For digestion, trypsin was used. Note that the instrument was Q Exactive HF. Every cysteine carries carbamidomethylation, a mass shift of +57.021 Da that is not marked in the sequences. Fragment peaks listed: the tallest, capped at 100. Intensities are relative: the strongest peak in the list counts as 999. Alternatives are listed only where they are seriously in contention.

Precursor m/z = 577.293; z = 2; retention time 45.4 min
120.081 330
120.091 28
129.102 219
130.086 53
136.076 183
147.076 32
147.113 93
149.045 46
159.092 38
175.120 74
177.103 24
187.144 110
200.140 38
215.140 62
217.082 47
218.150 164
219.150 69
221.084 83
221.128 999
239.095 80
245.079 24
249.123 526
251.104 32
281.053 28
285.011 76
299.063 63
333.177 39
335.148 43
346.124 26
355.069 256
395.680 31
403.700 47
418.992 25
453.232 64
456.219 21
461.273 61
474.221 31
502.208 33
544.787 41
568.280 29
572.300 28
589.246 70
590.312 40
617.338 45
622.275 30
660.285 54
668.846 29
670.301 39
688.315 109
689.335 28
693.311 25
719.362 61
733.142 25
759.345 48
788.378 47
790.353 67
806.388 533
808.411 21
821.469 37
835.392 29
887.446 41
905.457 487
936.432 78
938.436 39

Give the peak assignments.
| m/z | ion |
|---|---|
| 221.13 | a2 |
| 806.39 | y7 |
| 249.12 | b2 |
| 905.46 | y8 |
| 120.08 | Imm-F |
| 129.10 | y1-H2O |
| 218.15 | y2 |
| 147.11 | y1 |
| 936.43 | b8 |
| 453.23 | y8²⁺ |
| 719.36 | y6 |
| 461.27 | y4 |
| 130.09 | y1-NH3 |
| 403.70 | y7²⁺ |
| 788.38 | y7-H2O |
| 217.08 | SE internal |
| 887.45 | y8-H2O |
| 590.31 | y5 |
| 333.18 | y3 |
| 200.14 | y2-H2O |
| 474.22 | SEEK internal |
| 568.28 | prec-H2O²⁺ |
| 572.30 | y5-H2O |
| 346.12 | SEE internal |
| 693.31 | b6 |

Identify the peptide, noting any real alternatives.
TFVSEEKDAK [99%]